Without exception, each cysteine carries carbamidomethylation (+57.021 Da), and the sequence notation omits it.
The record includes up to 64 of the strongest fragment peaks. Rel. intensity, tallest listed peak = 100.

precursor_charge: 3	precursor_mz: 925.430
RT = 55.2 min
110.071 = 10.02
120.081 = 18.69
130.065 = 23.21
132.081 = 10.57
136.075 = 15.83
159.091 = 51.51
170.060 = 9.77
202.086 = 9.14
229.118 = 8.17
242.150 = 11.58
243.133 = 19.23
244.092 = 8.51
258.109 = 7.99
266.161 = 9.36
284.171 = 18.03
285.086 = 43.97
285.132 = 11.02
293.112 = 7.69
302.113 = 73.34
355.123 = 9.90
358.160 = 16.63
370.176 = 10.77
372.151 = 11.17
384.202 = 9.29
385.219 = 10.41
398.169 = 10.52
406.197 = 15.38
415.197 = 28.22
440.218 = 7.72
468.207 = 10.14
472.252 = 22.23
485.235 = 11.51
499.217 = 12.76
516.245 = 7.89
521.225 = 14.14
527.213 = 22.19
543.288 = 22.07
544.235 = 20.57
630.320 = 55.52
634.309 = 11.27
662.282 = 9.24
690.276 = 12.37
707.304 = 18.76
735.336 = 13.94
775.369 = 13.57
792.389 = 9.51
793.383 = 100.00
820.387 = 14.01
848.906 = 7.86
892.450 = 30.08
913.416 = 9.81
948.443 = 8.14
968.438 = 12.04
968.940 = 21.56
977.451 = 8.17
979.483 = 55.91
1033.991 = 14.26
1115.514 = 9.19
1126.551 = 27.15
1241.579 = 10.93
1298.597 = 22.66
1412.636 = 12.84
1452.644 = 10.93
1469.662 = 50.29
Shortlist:
  WDLEYLQENIGNGDFSVYSASTHK picked at isotope +1 [90%]
Intensity explained: 81%
Backbone bonds with an ion: 20 of 23
Species: Homo sapiens
Neutral mass: 2773.268 Da (M+1 peak)
Peaks accounted for:
793.383 y7
302.113 b2
979.483 y9
630.320 y6
159.091 imm. W
1469.662 y14
892.450 y8
415.197 b3
1126.551 y10
1298.597 y12
472.252 y4
543.288 y5
968.940 y18-NH3^2
544.235 b4
243.133 internal LE
707.304 b5
120.081 imm. F
284.171 y2
358.160 internal DLE
136.075 imm. Y
406.197 internal LEY
1033.991 y19^2
521.225 internal DLEY
820.387 b6
735.336 y14^2
775.369 y7-H2O
1412.636 y13
968.438 y18-H2O^2
242.150 internal LQ
485.235 internal LQEN
372.151 internal QEN
1241.579 y11
1452.644 y14-NH3
385.219 y3
110.071 imm. H
913.416 y17^2
792.389 a6
266.161 y2-H2O
1115.514 y20^2
244.092 internal EN
977.451 y18^2
229.118 internal DL
948.443 b7
258.109 internal QE
516.245 a4
848.906 y16^2
293.112 internal EY

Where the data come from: This sample is of Homo sapiens origin. Protease used: trypsin. Fragmentation: HCD.